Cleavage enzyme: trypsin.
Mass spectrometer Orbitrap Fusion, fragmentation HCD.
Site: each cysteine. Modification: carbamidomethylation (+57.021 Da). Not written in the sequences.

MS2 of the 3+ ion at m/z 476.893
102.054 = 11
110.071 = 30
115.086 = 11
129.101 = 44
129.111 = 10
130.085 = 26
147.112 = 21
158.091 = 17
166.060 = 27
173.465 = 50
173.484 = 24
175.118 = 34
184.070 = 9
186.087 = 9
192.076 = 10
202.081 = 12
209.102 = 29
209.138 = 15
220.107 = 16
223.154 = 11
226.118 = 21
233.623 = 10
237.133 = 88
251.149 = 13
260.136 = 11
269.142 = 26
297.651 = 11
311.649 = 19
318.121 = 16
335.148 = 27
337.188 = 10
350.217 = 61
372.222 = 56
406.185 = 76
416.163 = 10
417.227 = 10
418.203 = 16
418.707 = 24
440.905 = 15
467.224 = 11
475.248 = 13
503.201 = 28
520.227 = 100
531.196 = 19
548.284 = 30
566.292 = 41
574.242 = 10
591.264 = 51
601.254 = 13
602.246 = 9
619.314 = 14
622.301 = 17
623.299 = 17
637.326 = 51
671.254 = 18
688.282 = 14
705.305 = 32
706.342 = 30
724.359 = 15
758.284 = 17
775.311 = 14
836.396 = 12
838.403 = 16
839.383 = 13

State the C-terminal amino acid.
R (arginine).

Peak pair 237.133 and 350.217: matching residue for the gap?
The step is 113.084; leucine or isoleucine (L/I) has residue mass 113.084 and matches it.

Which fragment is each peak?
[(175.118, "y1+"), (335.148, "y2+"), (406.185, "y3+"), (520.227, "y4+"), (591.264, "y5+"), (705.305, "y6+"), (237.133, "b2+"), (350.217, "b3+"), (566.292, "b5+"), (637.326, "b6+"), (724.359, "b7+"), (838.403, "b8+"), (158.091, "y1-NH3+"), (318.121, "y2-NH3+"), (503.201, "y4-NH3+"), (574.242, "y5-NH3+"), (688.282, "y6-NH3+"), (775.311, "y7-NH3+"), (548.284, "b5-H2O+"), (619.314, "b6-H2O+"), (706.342, "b7-H2O+"), (209.138, "a2+"), (184.070, "SN-H2O internal"), (186.087, "NA internal"), (202.081, "SN internal"), (223.154, "HI-CO internal"), (251.149, "HI internal"), (467.224, "HISE internal"), (102.054, "Imm-E"), (110.071, "Imm-H"), (129.111, "Imm-R")]

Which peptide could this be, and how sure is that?
- VHISEASNANACR, secure, 99%

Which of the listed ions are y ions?
y1, y2, y3, y4, y5 and y6.

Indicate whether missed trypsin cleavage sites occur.
No, none.

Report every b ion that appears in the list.
b2, b3, b5, b6, b7 and b8.